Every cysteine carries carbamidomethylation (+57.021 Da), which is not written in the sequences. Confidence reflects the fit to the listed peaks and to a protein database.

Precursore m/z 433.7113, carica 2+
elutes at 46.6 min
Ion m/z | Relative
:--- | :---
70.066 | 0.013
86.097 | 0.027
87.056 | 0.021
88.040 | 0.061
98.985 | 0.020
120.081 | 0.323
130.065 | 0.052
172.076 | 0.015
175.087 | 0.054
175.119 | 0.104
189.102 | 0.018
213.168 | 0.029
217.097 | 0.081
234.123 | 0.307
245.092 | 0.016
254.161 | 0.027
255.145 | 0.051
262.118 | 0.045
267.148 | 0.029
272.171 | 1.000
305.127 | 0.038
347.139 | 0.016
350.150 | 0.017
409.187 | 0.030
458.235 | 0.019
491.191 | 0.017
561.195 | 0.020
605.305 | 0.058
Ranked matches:
  NFFADPR [highly likely]
Modifications: none
Elemental formula: C40H55N11O11
Calculated monoisotopic mass: 865.4083 Da
Matched intensity: 83%
Bond coverage: 4 of 6
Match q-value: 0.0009
Stretches of unproven order: N1-F2, A4-D5
Fragment assignments:
P immonium: 70.066
a1: 87.056
D immonium: 88.040
F immonium: 120.081
y1: 175.119
a2: 234.123
b2-NH3: 245.092
y2-H2O: 254.161
y2-NH3: 255.145
b2: 262.118
y2: 272.171
b3: 409.187
y4: 458.235
y5: 605.305

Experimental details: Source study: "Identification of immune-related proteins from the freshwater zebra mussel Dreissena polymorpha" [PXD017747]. Organism of origin: Dreissena polymorpha. Proteolysis was carried out with trypsin. Acquisition instrument: Q Exactive HF.